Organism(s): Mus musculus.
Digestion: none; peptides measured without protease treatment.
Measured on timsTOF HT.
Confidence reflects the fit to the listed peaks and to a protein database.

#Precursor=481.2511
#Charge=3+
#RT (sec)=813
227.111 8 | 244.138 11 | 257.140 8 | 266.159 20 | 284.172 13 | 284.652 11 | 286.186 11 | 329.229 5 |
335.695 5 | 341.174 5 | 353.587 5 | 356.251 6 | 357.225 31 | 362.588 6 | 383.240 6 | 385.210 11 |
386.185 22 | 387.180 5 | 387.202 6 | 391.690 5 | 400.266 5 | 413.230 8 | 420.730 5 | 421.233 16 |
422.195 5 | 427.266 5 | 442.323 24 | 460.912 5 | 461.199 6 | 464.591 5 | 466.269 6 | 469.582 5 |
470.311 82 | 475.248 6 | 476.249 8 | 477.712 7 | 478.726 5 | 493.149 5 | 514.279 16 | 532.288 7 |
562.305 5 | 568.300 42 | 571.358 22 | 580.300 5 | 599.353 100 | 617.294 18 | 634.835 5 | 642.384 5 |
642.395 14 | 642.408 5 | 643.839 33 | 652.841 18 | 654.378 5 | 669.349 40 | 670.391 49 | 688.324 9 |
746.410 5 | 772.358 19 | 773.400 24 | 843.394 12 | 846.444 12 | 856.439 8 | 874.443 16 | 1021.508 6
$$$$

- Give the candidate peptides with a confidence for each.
  SRLLEACTFHKH (confidence 99%)

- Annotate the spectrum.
  227.111: b2-NH3 | 244.138: b2 | 266.159: y2-H2O | 284.172: y2 | 284.652: y4++ | 329.229: a3 | 335.695: b6++ | 357.225: b3 | 386.185: internal TFH | 387.202: b7++ | 413.230: internal FHK | 421.233: y3 | 422.195: y7++ | 470.311: b4 | 475.248: precursor-H2O+++ | 477.712: y8-H2O++ | 514.279: internal TFHK | 568.300: y4 | 571.358: a5 | 599.353: b5 | 634.835: b11-H2O++ | 642.395: a6 | 643.839: b11++ | 669.349: y5 | 670.391: b6 | 772.358: y6 | 773.400: b7 | 843.394: y7 | 856.439: b8-H2O | 874.443: b8 | 1021.508: b9

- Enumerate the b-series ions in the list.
  b2, b3, b4, b5, b6, b7, b8, b9 and b11.

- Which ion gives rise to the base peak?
  At m/z 599.353 the ion is b5, which denotes the first 5 residues (SRLLE), charge 1+.

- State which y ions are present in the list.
  y2, y3, y4, y5, y6 and y7.